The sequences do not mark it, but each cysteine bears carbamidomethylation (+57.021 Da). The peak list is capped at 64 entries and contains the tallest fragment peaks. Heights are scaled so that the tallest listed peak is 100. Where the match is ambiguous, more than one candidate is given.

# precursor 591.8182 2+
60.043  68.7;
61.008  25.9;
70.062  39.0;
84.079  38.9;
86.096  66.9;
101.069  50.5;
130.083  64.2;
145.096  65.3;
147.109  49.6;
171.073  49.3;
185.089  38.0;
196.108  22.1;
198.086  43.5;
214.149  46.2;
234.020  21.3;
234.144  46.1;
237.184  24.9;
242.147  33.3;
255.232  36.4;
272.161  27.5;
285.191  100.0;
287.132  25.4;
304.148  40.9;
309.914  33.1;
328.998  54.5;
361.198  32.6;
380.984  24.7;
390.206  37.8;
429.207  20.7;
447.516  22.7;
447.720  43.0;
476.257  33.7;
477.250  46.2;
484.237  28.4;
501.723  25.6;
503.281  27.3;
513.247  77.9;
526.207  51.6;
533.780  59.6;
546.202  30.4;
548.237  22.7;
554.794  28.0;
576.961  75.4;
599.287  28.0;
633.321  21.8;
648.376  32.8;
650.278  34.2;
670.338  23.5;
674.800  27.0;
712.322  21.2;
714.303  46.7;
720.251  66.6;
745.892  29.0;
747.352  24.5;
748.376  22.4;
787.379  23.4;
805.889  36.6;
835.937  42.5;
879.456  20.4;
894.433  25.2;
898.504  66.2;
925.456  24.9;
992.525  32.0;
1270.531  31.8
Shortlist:
1. TAGGLLLTEASK plus a sodium ion in place of a proton (+21.982 Da), site not determined | very low
Precursor neutral mass: 1181.622 Da
Peak identities: y2 234.144, y6 670.338, b4 287.132, y10-H2O 992.525, a2 145.096, imm(L/I) 86.096

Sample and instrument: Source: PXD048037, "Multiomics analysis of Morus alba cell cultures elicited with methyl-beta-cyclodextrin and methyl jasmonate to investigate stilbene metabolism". The biological source of the sample is Morus alba. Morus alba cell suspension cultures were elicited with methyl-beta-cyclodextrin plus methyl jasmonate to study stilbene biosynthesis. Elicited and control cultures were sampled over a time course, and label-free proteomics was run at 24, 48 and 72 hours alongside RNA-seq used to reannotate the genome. The sample: material: suspension culture cells; extract: total protein, phenol extraction, tryptic digest. The enzyme used for digestion was trypsin. Spectra were recorded on 6550 iFunnel Q-TOF LC/MS using CID fragmentation.